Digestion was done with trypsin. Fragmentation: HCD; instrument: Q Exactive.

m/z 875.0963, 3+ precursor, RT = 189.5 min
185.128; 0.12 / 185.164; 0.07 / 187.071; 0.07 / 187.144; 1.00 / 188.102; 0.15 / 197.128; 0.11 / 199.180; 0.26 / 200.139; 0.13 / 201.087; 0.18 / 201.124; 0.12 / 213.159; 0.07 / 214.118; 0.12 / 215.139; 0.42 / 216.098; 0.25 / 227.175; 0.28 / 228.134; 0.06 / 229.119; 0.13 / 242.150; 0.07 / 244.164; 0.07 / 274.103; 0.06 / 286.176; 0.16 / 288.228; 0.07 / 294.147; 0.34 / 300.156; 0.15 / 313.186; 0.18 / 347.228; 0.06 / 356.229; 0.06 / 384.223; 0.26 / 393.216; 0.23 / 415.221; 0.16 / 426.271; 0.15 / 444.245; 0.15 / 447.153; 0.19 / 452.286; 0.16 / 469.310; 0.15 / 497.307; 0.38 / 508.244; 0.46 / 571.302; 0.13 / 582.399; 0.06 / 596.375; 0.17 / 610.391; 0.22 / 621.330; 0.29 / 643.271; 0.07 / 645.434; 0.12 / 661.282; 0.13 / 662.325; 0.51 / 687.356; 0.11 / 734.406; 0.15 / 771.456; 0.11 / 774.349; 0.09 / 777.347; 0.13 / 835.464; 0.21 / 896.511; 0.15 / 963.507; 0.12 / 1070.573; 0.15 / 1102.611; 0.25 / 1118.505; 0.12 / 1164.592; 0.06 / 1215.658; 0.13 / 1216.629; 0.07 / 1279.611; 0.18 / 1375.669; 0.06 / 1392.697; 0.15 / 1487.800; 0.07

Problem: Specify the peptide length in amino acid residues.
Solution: The peptide has 24 residues.

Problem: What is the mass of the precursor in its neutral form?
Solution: Subtract 1.00728 from the m/z and multiply the result by 3: 2622.267 Da.

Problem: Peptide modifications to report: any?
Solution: Affirmative: oxidation on M23.

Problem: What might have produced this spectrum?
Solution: TIAEMDIASGEILDNSQTLLDVM(ox)K
Assignment confidence: very high
Lower-ranked matches: none

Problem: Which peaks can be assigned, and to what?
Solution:
- a2, 187.144
- y4, 508.244
- b2, 215.139
- y2, 294.147
- y5, 621.330
- int IL, 227.175
- int IL-CO, 199.180
- int SQ, 216.098
- y3, 393.216
- y7, 835.464
- int AEMD, 447.153
- int AE, 201.087
- y11, 1279.611
- b4, 415.221
- b3, 286.176
- y4-CH4SO, 444.245
- y6, 734.406
- y12, 1392.697
- int SQ-CO, 188.102
- int DIA, 300.156
- int DI, 229.119
- b6, 661.282
- b11, 1118.505
- y8, 963.507
- int DI-CO, 201.124
- int IA, 185.128
- b2-H2O, 197.128
- y7-CH4SO, 771.456
- b6-H2O, 643.271
- int GE, 187.071
- y13-H2O, 1487.800
- int SGE, 274.103
- y12-NH3, 1375.669
- y10, 1164.592

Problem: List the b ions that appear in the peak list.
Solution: b2, b3, b4, b6 and b11.

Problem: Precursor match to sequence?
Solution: We calculate m/z 875.0996, so the error is -3.7 ppm.

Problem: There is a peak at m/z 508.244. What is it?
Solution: The peak at m/z 508.244 belongs to y4, i.e. the last 4 residues (DVMK), charge 1+.